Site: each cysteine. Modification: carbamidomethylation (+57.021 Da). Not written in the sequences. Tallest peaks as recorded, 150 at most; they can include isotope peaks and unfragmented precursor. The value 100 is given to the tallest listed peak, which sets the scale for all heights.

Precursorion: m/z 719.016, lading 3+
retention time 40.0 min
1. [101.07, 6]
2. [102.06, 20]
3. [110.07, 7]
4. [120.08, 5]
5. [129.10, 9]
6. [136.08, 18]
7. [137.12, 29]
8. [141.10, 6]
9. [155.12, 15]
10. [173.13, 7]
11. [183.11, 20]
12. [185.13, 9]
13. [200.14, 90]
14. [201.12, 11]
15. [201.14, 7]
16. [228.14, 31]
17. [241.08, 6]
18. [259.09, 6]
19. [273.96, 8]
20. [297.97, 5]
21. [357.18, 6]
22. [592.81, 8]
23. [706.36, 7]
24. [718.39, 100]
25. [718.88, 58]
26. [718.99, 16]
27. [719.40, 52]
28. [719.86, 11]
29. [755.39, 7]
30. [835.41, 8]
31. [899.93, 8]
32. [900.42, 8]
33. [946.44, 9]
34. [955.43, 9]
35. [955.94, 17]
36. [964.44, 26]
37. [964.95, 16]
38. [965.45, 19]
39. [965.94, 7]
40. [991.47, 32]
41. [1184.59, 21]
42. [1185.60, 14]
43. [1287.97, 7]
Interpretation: NLEEEENLGK(+8)GEYQESLR(+10) 0.90
Formula: C77[13C]12H141N19[15N]6O36
Share of listed intensity explained: 54%
Backbone bonds with an ion: 7 of 17
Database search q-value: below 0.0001
Measured neutral mass: 2154.026 Da
Stretches of unproven order: N1-L2, N7-L8, G9-K10, G11-L17
Ions assigned: 101.07: imm. Q; 102.06: imm. E; 136.08: imm. Y; 173.13: int SL-CO; 183.11: int SL-H2O; 185.13: y1; 200.14: a2; 201.12: int SL; 201.14: a2+i; 228.14: b2; 241.08: int EE-H2O; 259.09: int EE; 357.18: b3; 592.81: y10^2; 706.36: y12^2; 835.41: y14^2; 899.93: y15^2; 955.43: y16-H2O^2; 955.94: y16-NH3^2; 964.44: y16^2; 964.95: y16^2+i; 965.45: y16^2+2i; 991.47: y8; 1184.59: y10; 1185.60: y10+i

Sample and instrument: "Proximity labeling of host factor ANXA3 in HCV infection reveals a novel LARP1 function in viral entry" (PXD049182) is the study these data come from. Experimental condition: organism: Homo sapiens; hepatitis C virus; strain: Huh7.5; material: cell lysate streptavidin pull-down; extract: biotinylated proteins, streptavidin enrichment, in-gel trypsin digest. The digestion used trypsin. Instrument and fragmentation method: Q Exactive, HCD.